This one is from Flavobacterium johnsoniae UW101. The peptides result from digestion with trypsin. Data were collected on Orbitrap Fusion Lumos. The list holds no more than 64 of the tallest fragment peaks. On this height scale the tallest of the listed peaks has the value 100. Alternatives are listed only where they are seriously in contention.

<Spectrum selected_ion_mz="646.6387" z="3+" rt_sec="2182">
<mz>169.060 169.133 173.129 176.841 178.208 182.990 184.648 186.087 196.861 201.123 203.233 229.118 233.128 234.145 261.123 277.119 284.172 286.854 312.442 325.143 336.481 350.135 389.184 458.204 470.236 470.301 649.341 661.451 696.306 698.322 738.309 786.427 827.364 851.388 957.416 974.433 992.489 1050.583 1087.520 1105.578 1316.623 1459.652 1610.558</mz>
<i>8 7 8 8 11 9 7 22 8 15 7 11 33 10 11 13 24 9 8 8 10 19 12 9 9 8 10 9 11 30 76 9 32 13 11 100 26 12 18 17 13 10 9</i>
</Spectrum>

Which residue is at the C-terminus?
Lysine, symbol K.

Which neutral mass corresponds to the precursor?
First m/z − 1.00728, then × 3: 1936.894 Da.

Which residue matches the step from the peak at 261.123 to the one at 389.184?
The gap amounts to 128.061; the matching residue is glutamine (Q) at residue mass 128.059.

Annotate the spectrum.
y2 +HK	284.172
y4 +GE	470.236
y6 +NN	698.322
y7 +E	827.364
y8 +F	974.433
y9 +I	1087.520
b2 +PY	261.123
b3 +Q	389.184
b6 +SFD	738.309
b7 +I	851.388
y8-NH3	957.416
b4-H2O	458.204
a2	233.128
internal-DI-CO	201.123
internal-DI	229.118
internal-FE	277.119
internal-SFD	350.135

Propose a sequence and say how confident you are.
PYQSFDIIFENNGEHK
Assignment confidence: confident

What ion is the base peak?
m/z 974.433 = y8; the last 8 residues (FENNGEHK), charge 1+.

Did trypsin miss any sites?
None.